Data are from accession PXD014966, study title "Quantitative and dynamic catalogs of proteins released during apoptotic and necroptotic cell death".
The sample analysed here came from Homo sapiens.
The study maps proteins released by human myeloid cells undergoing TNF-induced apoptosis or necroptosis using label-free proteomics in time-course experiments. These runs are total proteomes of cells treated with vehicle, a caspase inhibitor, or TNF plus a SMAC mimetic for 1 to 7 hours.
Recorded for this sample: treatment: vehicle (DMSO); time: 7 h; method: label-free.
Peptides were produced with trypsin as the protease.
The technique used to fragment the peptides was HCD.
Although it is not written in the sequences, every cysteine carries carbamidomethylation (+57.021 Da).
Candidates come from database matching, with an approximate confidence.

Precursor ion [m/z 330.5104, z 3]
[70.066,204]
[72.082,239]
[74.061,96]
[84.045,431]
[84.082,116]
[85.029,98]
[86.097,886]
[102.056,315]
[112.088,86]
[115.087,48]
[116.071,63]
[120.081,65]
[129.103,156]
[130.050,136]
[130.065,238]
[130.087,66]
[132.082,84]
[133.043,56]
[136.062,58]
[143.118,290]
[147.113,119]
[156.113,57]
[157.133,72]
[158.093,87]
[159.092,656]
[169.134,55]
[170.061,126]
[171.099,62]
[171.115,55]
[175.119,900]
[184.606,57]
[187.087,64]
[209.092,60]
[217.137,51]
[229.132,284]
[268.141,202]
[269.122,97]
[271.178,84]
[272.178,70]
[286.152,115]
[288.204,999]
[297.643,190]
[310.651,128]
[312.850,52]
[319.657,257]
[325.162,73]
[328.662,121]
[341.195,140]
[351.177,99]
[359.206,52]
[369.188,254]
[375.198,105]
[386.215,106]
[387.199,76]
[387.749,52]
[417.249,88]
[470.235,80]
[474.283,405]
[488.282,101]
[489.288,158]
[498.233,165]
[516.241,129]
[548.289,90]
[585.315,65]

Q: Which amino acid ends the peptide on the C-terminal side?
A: R, that is, arginine.

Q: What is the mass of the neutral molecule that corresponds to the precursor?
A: The m/z less the proton mass (1.00728), all multiplied by 3, is 988.509 Da.

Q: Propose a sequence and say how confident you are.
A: ERTEWIR
Posterior probability: 99%

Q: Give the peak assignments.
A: imm(T) 74.061; imm(E-H2O) 84.045; imm(L/I) 86.097; a1 102.056; imm(R-NH3) 112.088; y1-NH3 158.093; imm(W) 159.092; y1 175.119; y3-NH3++ 229.132; b2-H2O 268.141; b2-NH3 269.122; y2-NH3 271.178; b2 286.152; y2 288.204; a3 359.206; b3-H2O 369.188; b3 387.199; y3 474.283; b4-H2O 498.233; b4 516.241; y4-H2O 585.315

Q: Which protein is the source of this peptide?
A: Pleckstrin (PLEK, P08567), residues 334 to 340.